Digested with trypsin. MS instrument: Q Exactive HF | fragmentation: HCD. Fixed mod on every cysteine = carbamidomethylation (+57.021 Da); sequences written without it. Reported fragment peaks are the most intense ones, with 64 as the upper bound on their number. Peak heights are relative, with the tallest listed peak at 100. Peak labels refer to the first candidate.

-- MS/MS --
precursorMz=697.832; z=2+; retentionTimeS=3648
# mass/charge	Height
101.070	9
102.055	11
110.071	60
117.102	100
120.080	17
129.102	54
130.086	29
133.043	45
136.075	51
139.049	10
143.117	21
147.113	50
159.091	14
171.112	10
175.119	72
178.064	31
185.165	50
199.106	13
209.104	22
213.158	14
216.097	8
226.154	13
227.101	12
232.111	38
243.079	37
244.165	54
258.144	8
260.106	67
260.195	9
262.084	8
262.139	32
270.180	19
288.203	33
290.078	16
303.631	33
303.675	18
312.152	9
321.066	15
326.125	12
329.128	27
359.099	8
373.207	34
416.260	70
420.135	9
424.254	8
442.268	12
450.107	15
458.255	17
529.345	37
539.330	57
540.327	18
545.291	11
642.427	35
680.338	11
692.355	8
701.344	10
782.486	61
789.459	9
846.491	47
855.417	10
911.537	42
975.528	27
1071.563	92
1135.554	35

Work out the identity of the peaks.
[(101.070, "imm. Q"), (102.055, "imm. E"), (133.043, "imm. C(cam)"), (175.119, "y1"), (232.111, "a2"), (260.106, "b2"), (288.203, "y2"), (416.260, "y3"), (420.135, "b3"), (450.107, "int CCE"), (529.345, "y4"), (642.427, "y5"), (782.486, "y7-CH4SO"), (789.459, "y6"), (846.491, "y7"), (975.528, "y8"), (1071.563, "y9-CH4SO"), (1135.554, "y9")]

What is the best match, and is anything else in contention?
VCCEGM(+15.99)LIQLR [99%]

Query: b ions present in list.
b2 and b3.